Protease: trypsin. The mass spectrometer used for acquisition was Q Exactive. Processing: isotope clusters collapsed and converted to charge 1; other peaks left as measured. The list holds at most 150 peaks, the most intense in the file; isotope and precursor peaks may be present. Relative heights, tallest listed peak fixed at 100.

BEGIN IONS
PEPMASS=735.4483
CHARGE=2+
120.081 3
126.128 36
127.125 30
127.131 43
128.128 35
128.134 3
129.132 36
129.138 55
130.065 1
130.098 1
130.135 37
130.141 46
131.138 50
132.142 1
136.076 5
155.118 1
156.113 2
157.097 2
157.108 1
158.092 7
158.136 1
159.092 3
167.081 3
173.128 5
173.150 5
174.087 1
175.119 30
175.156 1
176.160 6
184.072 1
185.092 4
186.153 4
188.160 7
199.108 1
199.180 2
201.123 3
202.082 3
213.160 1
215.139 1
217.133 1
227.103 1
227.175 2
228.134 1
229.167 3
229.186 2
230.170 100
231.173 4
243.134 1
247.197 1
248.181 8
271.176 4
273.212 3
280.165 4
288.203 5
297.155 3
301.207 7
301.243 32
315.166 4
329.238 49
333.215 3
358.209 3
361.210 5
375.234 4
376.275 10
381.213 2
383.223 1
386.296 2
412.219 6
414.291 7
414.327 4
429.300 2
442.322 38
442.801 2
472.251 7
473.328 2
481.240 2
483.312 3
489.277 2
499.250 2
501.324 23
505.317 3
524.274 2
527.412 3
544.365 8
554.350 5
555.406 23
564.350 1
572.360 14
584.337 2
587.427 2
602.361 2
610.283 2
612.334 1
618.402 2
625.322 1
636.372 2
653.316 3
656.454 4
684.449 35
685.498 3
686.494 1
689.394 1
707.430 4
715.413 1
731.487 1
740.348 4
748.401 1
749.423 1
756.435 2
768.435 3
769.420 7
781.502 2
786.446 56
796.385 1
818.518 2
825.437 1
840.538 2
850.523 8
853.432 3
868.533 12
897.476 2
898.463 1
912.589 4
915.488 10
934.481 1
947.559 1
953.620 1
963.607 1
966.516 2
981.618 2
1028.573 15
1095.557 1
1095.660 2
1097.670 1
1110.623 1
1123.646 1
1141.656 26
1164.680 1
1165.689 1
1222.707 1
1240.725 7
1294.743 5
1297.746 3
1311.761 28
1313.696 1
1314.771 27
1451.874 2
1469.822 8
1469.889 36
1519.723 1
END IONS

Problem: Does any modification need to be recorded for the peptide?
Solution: Yes (a TMT 6/10/11-plex tag on the N-terminus).

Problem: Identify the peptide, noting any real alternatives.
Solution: (+229.16)-VLIEPSINSLR
How sure: near certain, 99%
Competing matches: -

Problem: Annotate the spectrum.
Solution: reporter ion at 126.128, reporter ion at 127.125, reporter ion at 127.131, reporter ion at 128.128, reporter ion at 128.134, reporter ion at 129.132, reporter ion at 129.138, reporter ion at 130.135, reporter ion at 130.141, reporter ion at 131.138, reporter ion M+1 at 132.142, int. PS-CO at 157.097, y1-H2O at 157.108, y1-NH3 at 158.092, int. PS-H2O at 167.081, int. SI-CO at 173.128, int. NS-CO at 174.087, y1 at 175.119, int. NS-H2O at 184.072, int. PS at 185.092, int. EP-CO at 199.108, int. LI-CO at 199.180, int. SI at 201.123, int. NS at 202.082, int. IE-CO at 215.139, int. EP at 227.103, int. LI at 227.175, int. IN at 228.134, tag ion at 230.170, tag ion M+1 at 231.173, int. IE at 243.134, y2-NH3 at 271.176, y2 at 288.203, int. SIN-H2O at 297.155, a1 at 301.243, int. SIN at 315.166, b1 at 329.238, y3-NH3 at 358.209, y3 at 375.234, int. PSIN at 412.219, a2 at 414.327, b2 at 442.322, y4-NH3 at 472.251, y4 at 489.277, int. PSINS at 499.250, a3 at 527.412, b3 at 555.406, y5 at 602.361, int. PSINSL at 612.334, a4 at 656.454, b4 at 684.449, y6 at 689.394, y7-H2O at 768.435, y7-NH3 at 769.420, b5 at 781.502, y7 at 786.446, a6 at 840.538, b6-H2O at 850.523, b6 at 868.533, y8-H2O at 897.476, y8-NH3 at 898.463, y8 at 915.488, a7 at 953.620, b7-H2O at 963.607, b7 at 981.618, y9 at 1028.573, b8 at 1095.660, y10-H2O at 1123.646, y10 at 1141.656, b9-H2O at 1164.680, b9-H2O M+1 at 1165.689, p at 1469.889

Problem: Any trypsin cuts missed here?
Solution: None were missed.

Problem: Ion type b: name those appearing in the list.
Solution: b1, b2, b3, b4, b5, b6, b7 and b8.

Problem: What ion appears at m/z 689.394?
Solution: m/z 689.394 is labelled y6, which refers to the last 6 residues (SINSLR), charge 1+.